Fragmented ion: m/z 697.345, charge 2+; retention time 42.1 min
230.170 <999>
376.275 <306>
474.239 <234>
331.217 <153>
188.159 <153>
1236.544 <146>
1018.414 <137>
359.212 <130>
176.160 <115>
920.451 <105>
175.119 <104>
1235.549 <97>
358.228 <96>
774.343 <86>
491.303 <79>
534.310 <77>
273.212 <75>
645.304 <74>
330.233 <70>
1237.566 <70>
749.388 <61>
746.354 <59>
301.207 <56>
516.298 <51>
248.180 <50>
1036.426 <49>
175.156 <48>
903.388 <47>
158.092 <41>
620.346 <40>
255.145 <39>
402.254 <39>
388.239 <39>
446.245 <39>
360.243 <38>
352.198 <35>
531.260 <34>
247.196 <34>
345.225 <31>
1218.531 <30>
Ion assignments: y1 +K(+229.16) = 376.28, y2 +D = 491.30, y3 +E = 620.35, y4 +E = 749.39, y6 +GN = 920.45, b1 +(+229.16)-E = 359.21, b2 +D = 474.24, b3 +G = 531.26, b4 +N = 645.30, b5 +E = 774.34, b6 +E = 903.39, b7 +D = 1018.41, a1 = 331.22, a2 = 446.25, a5 = 746.35, intact tag = 230.17
Matches:
* (+229.16)-EDGNEEDK(+229.16) (99%)
PTMs: a TMT 6/10/11-plex tag on the N-terminus and a TMT 6/10/11-plex tag on K8 | Chemical formula: C51[13C]8H94N12[15N]2O24 | Theoretical neutral mass: 1392.6774 Da | Intensity explained: 62% | Backbone bonds with an ion: 7 of 7 | Neutral mass: 1392.675 Da | Residues the ladder does not order: none

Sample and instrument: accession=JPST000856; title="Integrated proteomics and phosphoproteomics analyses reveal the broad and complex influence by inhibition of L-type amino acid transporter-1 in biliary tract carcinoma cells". The sample was prepared from Homo sapiens. The sample: strain: KKU-213; material: biliary tract cancer cells; extract: whole proteome. Enzyme: trypsin. The experiment used Q Exactive as its mass spectrometer.